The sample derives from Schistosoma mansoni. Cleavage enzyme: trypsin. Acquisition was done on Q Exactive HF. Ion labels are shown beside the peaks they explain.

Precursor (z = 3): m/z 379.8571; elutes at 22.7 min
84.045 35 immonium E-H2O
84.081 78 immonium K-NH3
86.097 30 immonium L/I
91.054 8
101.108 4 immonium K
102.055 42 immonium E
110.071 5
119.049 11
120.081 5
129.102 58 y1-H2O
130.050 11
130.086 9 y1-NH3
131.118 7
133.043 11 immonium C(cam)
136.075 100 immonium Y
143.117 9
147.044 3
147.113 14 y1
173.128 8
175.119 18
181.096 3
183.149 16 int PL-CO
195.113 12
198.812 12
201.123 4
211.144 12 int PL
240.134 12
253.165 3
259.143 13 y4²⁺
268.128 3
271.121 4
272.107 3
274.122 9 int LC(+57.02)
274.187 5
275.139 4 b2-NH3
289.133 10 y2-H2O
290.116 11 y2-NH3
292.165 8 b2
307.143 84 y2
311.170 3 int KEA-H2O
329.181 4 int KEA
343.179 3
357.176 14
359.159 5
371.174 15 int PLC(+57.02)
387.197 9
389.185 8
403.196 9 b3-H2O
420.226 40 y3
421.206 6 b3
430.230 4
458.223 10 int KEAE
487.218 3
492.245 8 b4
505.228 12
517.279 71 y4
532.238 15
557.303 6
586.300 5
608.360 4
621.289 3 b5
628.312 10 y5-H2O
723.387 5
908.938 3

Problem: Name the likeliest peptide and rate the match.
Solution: YKEAEPLC(+57.02)K 0.99

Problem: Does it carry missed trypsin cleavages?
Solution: After K2; 1 in total.

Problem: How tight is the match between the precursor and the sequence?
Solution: Calculated m/z 379.8585 implies an error of -3.6 ppm.

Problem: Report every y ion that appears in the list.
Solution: y1, y2, y3 and y4.